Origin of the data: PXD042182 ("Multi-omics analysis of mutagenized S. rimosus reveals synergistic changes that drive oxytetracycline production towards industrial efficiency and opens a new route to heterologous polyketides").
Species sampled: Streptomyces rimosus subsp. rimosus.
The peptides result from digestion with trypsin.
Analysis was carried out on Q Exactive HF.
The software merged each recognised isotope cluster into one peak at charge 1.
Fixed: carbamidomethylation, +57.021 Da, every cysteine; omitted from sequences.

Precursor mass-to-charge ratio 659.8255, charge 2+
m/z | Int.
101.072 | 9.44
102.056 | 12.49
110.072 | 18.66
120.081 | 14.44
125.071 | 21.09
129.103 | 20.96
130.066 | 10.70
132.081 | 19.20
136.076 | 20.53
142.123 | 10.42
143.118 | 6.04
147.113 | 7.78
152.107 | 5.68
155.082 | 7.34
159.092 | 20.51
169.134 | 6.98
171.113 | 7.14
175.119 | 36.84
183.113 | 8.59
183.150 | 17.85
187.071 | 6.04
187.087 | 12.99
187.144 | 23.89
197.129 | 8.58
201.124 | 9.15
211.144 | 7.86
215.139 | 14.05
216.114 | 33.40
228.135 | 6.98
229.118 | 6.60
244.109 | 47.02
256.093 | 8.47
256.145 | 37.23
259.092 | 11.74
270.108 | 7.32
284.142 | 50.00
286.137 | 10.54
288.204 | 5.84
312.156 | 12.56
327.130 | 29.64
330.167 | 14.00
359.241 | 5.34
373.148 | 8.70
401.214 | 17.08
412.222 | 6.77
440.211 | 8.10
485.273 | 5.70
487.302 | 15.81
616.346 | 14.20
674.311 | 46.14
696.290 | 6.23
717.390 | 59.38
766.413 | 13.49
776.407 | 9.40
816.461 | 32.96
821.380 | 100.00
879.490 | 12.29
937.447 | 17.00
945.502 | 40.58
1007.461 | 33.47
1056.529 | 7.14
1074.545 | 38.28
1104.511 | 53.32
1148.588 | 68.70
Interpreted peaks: 102.056 imm. E, 120.081 imm. F, 159.092 imm. W, 175.119 y1, 187.144 a2, 197.129 b2-H2O, 215.139 b2, 401.214 y3, 674.311 y6, 821.380 y7, 1007.461 y8, 1104.511 y9
Best hit: LTPWFGSEPER (98%)
Chemical formula: C61H87N15O18
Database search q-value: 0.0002
Probable co-eluting peptide: GWEEVTEQAIR (2+, m/z 659.33): 244.109 b2, 288.204 y2, 359.241 y3, 487.302 y4, 616.346 y5, 717.390 y6, 816.461 y7, 945.502 y8, 1074.545 y9